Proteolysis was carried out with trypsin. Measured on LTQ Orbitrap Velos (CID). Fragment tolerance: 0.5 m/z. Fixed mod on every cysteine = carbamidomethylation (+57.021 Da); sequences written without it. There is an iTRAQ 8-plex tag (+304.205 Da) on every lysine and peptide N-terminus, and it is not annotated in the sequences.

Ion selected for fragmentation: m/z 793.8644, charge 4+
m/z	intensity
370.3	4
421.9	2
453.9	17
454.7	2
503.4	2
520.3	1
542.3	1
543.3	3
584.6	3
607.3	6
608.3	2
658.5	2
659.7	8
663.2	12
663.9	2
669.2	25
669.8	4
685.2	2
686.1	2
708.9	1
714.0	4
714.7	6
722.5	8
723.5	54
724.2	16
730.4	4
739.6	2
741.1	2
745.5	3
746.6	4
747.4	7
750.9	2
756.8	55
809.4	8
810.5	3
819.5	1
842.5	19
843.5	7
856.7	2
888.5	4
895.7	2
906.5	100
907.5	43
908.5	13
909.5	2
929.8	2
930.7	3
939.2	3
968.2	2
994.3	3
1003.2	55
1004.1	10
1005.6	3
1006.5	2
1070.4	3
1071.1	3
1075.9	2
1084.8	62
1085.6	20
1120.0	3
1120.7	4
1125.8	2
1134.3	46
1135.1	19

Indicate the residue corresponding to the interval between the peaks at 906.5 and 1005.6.
Gap of 99.1 observed, consistent with residue mass 99.1 for valine (V).

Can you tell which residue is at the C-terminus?
Arginine, symbol R.

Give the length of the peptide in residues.
Length: 23 residues.

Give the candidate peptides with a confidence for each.
RYDQSEEREEYSQYVPSDSTM(+15.99)PR, 0.99

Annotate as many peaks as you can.
370.3 (b(3)++); 453.9 (y(8)++); 607.3 (y(5)); 608.3 (y(5) M+1); 663.2 (b(13)-H2O+++); 669.2 (b(13)+++); 723.5 (b(14)+++); 739.6 (b(3)); 756.8 (b(15)+++); 809.4 (y(7)); 810.5 (y(7) M+1); 888.5 (y(8)-H2O); 906.5 (y(8)); 907.5 (y(8) M+1); 939.2 (b(12)++); 1003.2 (b(13)++); 1005.6 (y(9)); 1006.5 (y(9) M+1); 1084.8 (b(14)++); 1134.3 (b(15)++)

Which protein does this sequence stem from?
Regulating synaptic membrane exocytosis protein 2 (Rims2, Q9JIS1, Rattus norvegicus), residues 246 to 268.

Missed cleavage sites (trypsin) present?
2 left uncut: after R1 and R8.

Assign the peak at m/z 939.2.
Identity of m/z 939.2: b(12)++ - the first 12 residues (RYDQSEEREEYS), charge 2+.

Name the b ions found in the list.
b3, b12, b13, b14 and b15.